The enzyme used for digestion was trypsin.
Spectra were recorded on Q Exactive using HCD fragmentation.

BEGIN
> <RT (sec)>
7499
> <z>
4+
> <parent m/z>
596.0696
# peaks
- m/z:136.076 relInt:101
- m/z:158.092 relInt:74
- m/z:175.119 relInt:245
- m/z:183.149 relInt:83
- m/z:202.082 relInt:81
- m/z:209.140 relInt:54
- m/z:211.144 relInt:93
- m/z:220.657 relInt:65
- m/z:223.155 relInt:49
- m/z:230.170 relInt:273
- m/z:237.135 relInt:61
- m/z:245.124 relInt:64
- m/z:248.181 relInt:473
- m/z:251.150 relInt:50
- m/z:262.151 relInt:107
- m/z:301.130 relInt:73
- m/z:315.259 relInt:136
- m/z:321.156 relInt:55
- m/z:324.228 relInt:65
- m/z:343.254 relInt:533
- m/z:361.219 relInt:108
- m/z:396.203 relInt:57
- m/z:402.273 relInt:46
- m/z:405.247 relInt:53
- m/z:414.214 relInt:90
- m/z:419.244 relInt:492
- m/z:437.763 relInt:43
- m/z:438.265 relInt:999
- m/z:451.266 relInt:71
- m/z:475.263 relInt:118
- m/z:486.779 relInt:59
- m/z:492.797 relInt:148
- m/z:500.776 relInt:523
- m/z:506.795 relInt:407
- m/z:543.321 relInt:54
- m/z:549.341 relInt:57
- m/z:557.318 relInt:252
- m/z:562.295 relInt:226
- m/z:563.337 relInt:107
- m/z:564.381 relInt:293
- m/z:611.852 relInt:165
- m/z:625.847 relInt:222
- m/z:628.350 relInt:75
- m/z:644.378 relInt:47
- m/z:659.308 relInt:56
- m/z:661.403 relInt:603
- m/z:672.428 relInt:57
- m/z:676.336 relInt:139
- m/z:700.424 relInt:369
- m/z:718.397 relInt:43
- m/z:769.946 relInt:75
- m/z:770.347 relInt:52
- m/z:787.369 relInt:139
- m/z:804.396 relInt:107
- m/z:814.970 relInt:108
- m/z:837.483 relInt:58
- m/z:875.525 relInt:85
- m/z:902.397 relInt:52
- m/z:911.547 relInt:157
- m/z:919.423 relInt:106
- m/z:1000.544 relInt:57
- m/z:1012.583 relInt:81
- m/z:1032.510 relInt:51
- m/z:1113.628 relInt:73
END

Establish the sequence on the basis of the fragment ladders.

The precursor sits at m/z 596.0696 with charge 4+, so the neutral mass is 2380.249 Da.

y ions: C-terminus first, starting mass water plus a proton (19.018):
y1 175.119: +156.101 = R
y2 262.151: +87.032 = S
y3 361.219: +99.068 = V
y4 475.263: +114.044 = N
y5 562.295: +87.032 = S
y6 676.336: +114.041 = N
y7 804.396: +128.060 = Q
y8 919.423: +115.027 = D
y9 1032.510: +113.087 = L/I
From the end of the y ladder to the whole peptide (MH+): 1348.75 = a gap, left open

b ladder, starting at 1.007 for a proton, read from the N-terminus:
b1 343.254: +342.247 = L/I with the terminal +229.16
b? 700.424: +357.170 = a gap, left open
b? 837.483: +137.059 = H
b? 1000.544: +163.061 = Y
b? 1113.628: +113.084 = L/I

Between the cleavages of b 1113.628 and y 1032.510, by the precursor mass: 236.13 = a gap that could be H + V

What the steps support is [TMT6plex]-L[357.170 Da]HYL[236.13 Da]LDQNSNVSR; they leave the rest open. L = Leu or Ile.

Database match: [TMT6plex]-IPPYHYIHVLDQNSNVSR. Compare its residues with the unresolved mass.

PPY accounts for the 357.170 gap (calc. 357.169).
HV accounts for the 236.13 gap (calc. 236.127).
The peptide's calculated mass is 2380.249 Da.

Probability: 0.99
Fragment ions: 175.12 y1, 262.15 y2, 361.22 y3, 475.26 y4, 562.30 y5, 676.34 y6, 804.40 y7, 919.42 y8, 1032.51 y9, 343.25 b1, 700.42 b4, 837.48 b5, 419.24 b5^2+, 1000.54 b6, 500.78 b6^2+, 1113.63 b7, 557.32 b7^2+, 625.85 b8^2+, 158.09 y1-17, 245.12 y2-17, 659.31 y6-17, 787.37 y7-17, 902.40 y8-17, 315.26 a1, 672.43 a4, 202.08 int. NS, 209.14 int. HV-28, 223.16 int. IH-28, 237.14 int. HV, 251.15 int. IH, 301.13 int. YH, 414.21 int. HYI, 136.08 imm Y, 230.17 intact tag